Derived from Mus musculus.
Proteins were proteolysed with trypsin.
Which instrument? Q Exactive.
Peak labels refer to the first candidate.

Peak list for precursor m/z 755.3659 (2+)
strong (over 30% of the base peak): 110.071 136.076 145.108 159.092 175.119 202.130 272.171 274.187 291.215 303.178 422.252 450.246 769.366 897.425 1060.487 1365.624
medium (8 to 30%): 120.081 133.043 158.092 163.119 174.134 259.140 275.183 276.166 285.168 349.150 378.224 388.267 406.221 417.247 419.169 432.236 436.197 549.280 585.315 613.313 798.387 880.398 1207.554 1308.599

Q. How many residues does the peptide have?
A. The peptide has 11 residues.

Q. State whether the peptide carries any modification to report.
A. Yes. Mods: an iTRAQ 4-plex tag on the N-terminus and carbamidomethylation on C9.

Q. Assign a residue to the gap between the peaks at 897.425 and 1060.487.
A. Measured gap 163.062 versus residue mass 163.063: a match to tyrosine (Y).

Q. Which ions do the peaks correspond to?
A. 175.119: y1 | 276.166: y2 | 436.197: y3 | 549.280: y4 | 769.366: y6 | 897.425: y7 | 1060.487: y8 | 1207.554: y9 | 1308.599: y10 | 202.130: b1 | 303.178: b2 | 450.246: b3 | 613.313: b4 | 798.387: b6 | 158.092: y1-NH3 | 259.140: y2-NH3 | 419.169: y3-NH3 | 880.398: y7-NH3 | 285.168: b2-H2O | 432.236: b3-H2O | 174.134: a1 | 275.183: a2 | 422.252: a3 | 585.315: a4 | 349.150: internal YQG | 120.081: imm. F | 133.043: imm. C(cam) | 136.076: imm. Y | 145.108: intact tag

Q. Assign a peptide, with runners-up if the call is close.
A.
#1 [iTRAQ4plex]-GTFYQGYLC[Carbamidomethyl]TR - 99%

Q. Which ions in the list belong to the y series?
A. y1, y2, y3, y4, y6, y7, y8, y9 and y10.

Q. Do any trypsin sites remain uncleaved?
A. It has none.

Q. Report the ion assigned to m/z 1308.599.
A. Ion: y10. m/z: 1308.599. Corresponds to the last 10 residues (TFYQGYLCTR), charge 1+.